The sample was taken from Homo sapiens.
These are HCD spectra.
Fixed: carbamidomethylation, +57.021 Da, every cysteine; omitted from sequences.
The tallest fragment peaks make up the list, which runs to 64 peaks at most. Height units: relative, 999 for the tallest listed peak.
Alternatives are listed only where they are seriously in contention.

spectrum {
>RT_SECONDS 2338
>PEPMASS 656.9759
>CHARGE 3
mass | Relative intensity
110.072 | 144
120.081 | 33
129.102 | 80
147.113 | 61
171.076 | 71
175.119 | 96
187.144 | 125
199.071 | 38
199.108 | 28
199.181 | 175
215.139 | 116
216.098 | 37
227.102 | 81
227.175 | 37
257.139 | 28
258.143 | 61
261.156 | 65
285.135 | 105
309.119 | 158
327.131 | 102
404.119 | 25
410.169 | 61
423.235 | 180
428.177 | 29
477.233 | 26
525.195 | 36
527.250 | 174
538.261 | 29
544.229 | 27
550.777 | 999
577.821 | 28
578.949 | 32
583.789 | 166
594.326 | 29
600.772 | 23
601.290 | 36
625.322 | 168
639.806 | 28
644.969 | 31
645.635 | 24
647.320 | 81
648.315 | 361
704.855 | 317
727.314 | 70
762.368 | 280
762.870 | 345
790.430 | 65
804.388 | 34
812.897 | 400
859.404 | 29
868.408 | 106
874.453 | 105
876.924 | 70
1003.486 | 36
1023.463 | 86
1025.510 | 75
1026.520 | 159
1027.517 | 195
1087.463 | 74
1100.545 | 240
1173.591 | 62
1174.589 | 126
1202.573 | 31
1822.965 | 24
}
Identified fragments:
| m/z | ion |
|---|---|
| 120.081 | F immonium |
| 175.119 | y1 |
| 199.071 | b2-H2O |
| 327.131 | b3-H2O |
| 423.235 | y3 |
| 428.177 | b4-H2O |
| 527.250 | y8^2 |
| 538.261 | y4 |
| 583.789 | y9^2 |
| 639.806 | y10-NH3^2 |
| 648.315 | y10^2 |
| 704.855 | y11^2 |
| 762.368 | y12^2 |
| 762.870 | y12^2+i |
| 804.388 | y13-NH3^2 |
| 812.897 | y13^2 |
| 868.408 | y14-NH3^2 |
| 876.924 | y14^2 |
| 1173.591 | b10 |
Candidate: ESQTDIEITREEDFTR [99%]
Precursor error: -0.7 ppm
Matched intensity: 40%
Backbone bonds with an ion: 11 of 15
From protein: T-complex protein 1 subunit gamma (CCT3, P49368)
Protein positions: 251-266
Order not shown by the fragments: E1-S2, T9-R10, F14-T15